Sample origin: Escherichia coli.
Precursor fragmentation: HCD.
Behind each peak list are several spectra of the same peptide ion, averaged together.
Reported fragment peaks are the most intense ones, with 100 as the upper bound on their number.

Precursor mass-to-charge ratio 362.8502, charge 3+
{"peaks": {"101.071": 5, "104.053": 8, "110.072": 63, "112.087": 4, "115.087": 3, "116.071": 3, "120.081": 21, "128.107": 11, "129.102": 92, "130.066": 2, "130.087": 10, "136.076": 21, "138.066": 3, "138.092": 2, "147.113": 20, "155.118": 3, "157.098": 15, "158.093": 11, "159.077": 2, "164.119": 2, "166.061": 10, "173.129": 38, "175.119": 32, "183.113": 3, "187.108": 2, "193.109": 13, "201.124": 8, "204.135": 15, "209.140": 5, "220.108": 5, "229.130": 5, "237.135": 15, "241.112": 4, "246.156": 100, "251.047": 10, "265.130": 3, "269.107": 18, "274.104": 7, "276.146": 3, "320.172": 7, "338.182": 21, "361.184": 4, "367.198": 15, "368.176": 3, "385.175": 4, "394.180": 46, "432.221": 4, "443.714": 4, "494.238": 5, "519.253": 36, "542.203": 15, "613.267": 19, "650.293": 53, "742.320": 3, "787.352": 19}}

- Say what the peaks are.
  {"175.12": "y1", "246.16": "y2", "361.18": "y3", "432.22": "y4", "519.25": "y5", "650.29": "y6", "787.35": "y7", "394.18": "y7^2", "443.71": "y8^2", "494.24": "y9^2", "201.12": "b2", "158.09": "y1-17", "229.13": "y2-17", "385.18": "y7-18^2", "183.11": "b2-18", "173.13": "a2", "159.08": "SA internal", "209.14": "VH-28 internal", "237.14": "VH internal", "241.11": "HM-28 internal", "269.11": "HM internal", "274.10": "SAD internal", "320.17": "TVH-18 internal", "338.18": "TVH internal", "368.18": "VHM internal", "104.05": "Imm-M", "110.07": "Imm-H", "112.09": "Imm-R-17"}

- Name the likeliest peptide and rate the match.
  VTVHMSADAR [firm]

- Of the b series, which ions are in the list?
  b2.

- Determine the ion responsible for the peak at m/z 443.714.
  The ion y8^2 accounts for m/z 443.714: the last 8 residues (VHMSADAR), charge 2+.

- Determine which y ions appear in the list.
  y1, y2, y3, y4, y5, y6, y7, y8 and y9.